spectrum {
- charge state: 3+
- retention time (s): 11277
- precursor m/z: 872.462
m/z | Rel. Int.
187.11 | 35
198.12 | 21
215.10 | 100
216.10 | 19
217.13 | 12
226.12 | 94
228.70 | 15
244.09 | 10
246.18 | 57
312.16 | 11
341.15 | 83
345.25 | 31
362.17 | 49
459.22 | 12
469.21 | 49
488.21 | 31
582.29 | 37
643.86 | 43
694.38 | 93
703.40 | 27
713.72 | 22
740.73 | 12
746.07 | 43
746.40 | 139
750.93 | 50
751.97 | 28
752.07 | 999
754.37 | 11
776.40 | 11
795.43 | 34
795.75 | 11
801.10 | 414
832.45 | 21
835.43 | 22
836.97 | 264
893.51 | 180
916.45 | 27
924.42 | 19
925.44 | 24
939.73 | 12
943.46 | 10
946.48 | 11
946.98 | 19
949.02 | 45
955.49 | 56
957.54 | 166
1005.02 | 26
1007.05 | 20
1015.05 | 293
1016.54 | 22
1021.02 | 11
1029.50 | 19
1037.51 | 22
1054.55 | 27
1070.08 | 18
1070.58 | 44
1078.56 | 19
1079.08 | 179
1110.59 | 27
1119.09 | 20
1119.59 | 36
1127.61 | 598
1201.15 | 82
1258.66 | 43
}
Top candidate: VDFPQDQLATLTGRIQEAGTEVVK
Confidence: 99%
PTMs: none | Theoretical neutral mass: 2614.3602 Da | Share of listed intensity explained: 85% | Bond coverage: 16 of 23 | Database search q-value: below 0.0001 | From protein: Malate dehydrogenase, mitochondrial (Mdh2, P08249) | Position in protein: 216-239 | Species: Mus musculus | Precursor neutral mass: 2614.364 Da | Order taken from the database: A9-T10, G13-Q16, A18-G19, T20-E21, V23-K24
Matched peaks:
| m/z | ion |
|---|---|
| 187.11 | a2 |
| 198.12 | int(PQ-28) |
| 215.10 | b2 |
| 216.10 | int(QD-28) |
| 226.12 | int(PQ) |
| 244.09 | int(QD) |
| 246.18 | y2 |
| 341.15 | int(PQD) |
| 345.25 | y3 |
| 362.17 | b3 |
| 459.22 | b4 |
| 469.21 | int(PQDQ) |
| 488.21 | int(DFPQ) |
| 643.86 | y12(2+) |
| 694.38 | y13(2+) |
| 703.40 | y7 |
| 750.93 | y14(2+) |
| 752.07 | y21(3+) |
| 801.10 | y22(3+) |
| 832.45 | y8 |
| 836.97 | y16(2+) |
| 893.51 | y17(2+) |
| 925.44 | b8-18 |
| 943.46 | b8 |
| 949.02 | y18-17(2+) |
| 957.54 | y18(2+) |
| 1015.05 | y19(2+) |
| 1021.02 | b19(2+) |
| 1070.08 | y20-18(2+) |
| 1070.58 | y20-17(2+) |
| 1079.08 | y20(2+) |
| 1119.09 | y21-17(2+) |
| 1119.59 | y21-17(2+) 13C |
| 1127.61 | y21(2+) |
| 1201.15 | y22(2+) |
| 1258.66 | y23(2+) |

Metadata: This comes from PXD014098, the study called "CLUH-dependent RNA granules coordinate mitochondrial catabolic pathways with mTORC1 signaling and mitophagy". The sample derives from Mus musculus. Sample conditions: material: primary hepatocytes; genotype: liver-specific Cluh knockout. The enzyme used for digestion was trypsin. Spectra from Q Exactive, fragmentation method HCD.